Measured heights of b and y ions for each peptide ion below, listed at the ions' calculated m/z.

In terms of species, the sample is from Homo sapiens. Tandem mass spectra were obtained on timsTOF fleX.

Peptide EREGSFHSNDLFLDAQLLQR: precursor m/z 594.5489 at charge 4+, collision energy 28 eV
286.1510;32 [b2]
303.1775;36 [y2]
329.2057;33 [y5++]
364.7243;47 [y6++]
416.2616;73 [y3]
422.1908;27 [b7++]
478.7798;43 [y8++]
529.3456;72 [y4]
559.2471;11 [b5]
580.2418;34 [b10++]
636.7838;100 [b11++]
657.4042;70 [y5]
706.3155;28 [b6]
710.3180;90 [b12++]
728.4413;29 [y6]
766.8600;60 [b13++]
824.3735;100 [b14++]
843.3744;10 [b7]
843.4683;51 [y7]
859.8921;45 [b15++]
923.9214;22 [b16++]
930.4064;4 [b8]
956.5524;21 [y8]
980.4634;32 [b17++]
1103.6207;20 [y9]
1159.4763;5 [b10]
1272.5603;12 [b11]

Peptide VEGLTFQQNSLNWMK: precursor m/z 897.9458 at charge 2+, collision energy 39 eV
229.1183;30 [b2]
278.1533;27 [y2]
286.1397;44 [b3]
399.2238;37 [b4]
464.2326;34 [y3]
500.2715;37 [b5]
578.2755;68 [y4]
647.3399;100 [b6]
691.3596;24 [y5]
775.3985;33 [b7]
778.3916;94 [y6]
892.4346;47 [y7]
903.4570;28 [b8]
1017.5000;34 [b9]
1020.4931;85 [y8]
1148.5518;41 [y9]
1217.6161;32 [b11]
1295.6201;25 [y10]
1331.6591;16 [b12]
1396.6678;33 [y11]
1509.7518;4 [y12]
1517.7383;24 [b13]

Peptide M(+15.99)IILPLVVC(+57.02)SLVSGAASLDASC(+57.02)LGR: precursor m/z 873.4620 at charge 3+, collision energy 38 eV
345.2245;55 [y3]
374.2108;100 [b3]
487.2949;41 [b4]
505.2551;35 [y4]
584.3477;34 [b5]
592.2872;10 [y5]
632.8011;52 [y13++]
663.3243;54 [y6]
682.3354;57 [y14++]
697.4317;38 [b6]
778.3512;40 [y7]
782.3934;40 [y16++]
796.5001;43 [b7]
891.4353;14 [y8]
895.5685;46 [b8]
978.4673;38 [y9]
1049.5044;19 [y10]
1066.5455;46 [y21++]
1120.5415;34 [y11]
1123.0876;45 [y22++]
1142.6312;34 [b10]
1177.5630;39 [y12]
1255.7152;26 [b11]
1264.5950;67 [y13]
1363.6635;27 [y14]
1476.7476;58 [y15]

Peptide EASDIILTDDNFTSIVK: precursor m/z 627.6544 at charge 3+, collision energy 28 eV
403.1460;14 [b4]
446.2973;30 [y4]
516.2300;29 [b5]
547.3450;23 [y5]
570.2826;41 [y10++]
626.8246;45 [y11++]
629.3141;100 [b6]
694.4134;59 [y6]
739.9087;38 [y13++]
742.3981;39 [b7]
808.4564;26 [y7]
843.4458;41 [b8]
923.4833;36 [y8]
1038.5103;25 [y9]
1073.4998;7 [b10]
1139.5579;18 [y10]
1252.6420;18 [y11]

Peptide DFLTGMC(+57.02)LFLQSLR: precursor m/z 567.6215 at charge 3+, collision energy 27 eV
263.1026;36 [b2]
375.2350;31 [y3]
376.1867;54 [b3]
477.2344;55 [b4]
503.2936;97 [y4]
534.2559;21 [b5]
612.8150;45 [y10++]
616.3777;100 [y5]
663.3389;17 [y11++]
665.2963;48 [b6]
719.8809;26 [y12++]
763.4461;57 [y6]
825.3270;34 [b7]
876.5302;10 [y7]
938.4110;27 [b8]
1036.5608;23 [y8]
1085.4795;18 [b9]

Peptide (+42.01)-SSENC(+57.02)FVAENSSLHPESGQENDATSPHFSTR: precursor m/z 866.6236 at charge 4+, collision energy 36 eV
460.1674;37 [b4]
510.2671;24 [y4]
559.7649;46 [y10++]
620.1981;44 [b5]
744.3787;24 [y6]
767.2665;59 [b6]
831.4108;34 [y7]
866.3349;38 [b7]
930.4114;87 [y17++]
937.3720;100 [b8]
1003.4955;21 [y9]

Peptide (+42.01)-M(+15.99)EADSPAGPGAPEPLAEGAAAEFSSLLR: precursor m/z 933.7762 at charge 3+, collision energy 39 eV
319.0958;66 [b2]
390.1329;50 [b3]
488.3191;68 [y4]
505.1599;39 [b4]
575.3511;19 [y5]
592.1919;40 [b5]
625.8224;70 [y12++]
661.3409;56 [y13++]
689.2447;30 [b6]
722.4196;36 [y6]
760.2818;39 [b7]
766.4094;64 [y15++]
817.3033;37 [b8]
851.4622;56 [y7]
879.4570;45 [y17++]
922.4993;39 [y8]
943.4863;52 [y19++]
971.3775;32 [b10]
992.0128;66 [y20++]
993.5364;53 [y9]
1020.5234;40 [y21++]
1042.4146;17 [b11]
1064.5735;25 [y10]
1104.5684;57 [y23++]
1121.5950;50 [y11]
1148.0845;100 [y24++]
1241.1165;34 [y26++]
1250.6376;15 [y12]
1268.5100;14 [b13]
1305.6377;33 [y27++]
1321.6747;26 [y13]

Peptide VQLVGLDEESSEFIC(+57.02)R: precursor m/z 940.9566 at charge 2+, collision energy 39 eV
440.2867;43 [b4]
448.2337;97 [y3]
610.3923;64 [b6]
724.3447;100 [y5]
725.4192;57 [b7]
811.3767;55 [y6]
854.4618;46 [b8]
898.4088;66 [y7]
1027.4513;60 [y8]
1070.5364;84 [b10]
1441.6263;28 [y12]

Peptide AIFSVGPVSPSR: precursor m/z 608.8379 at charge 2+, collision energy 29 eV
446.2358;31 [y4]
642.3569;100 [y6]
699.3784;98 [y7]
798.4468;31 [y8]
885.4789;52 [y9]
1032.5472;66 [y10]

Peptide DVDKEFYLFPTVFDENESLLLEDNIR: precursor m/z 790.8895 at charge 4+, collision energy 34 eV
380.2034;94 [y6++]
402.2459;26 [y3]
436.7455;51 [y7++]
449.2031;100 [b7++]
458.2245;52 [b4]
505.7451;77 [b8++]
517.2729;54 [y4]
646.3155;38 [y5]
759.3995;83 [y6]
872.4836;98 [y7]
897.3989;46 [b7]
985.5677;34 [y8]
1002.4996;100 [y17++]
1010.4829;77 [b8]
1076.0338;65 [y18++]
1157.5514;10 [b9]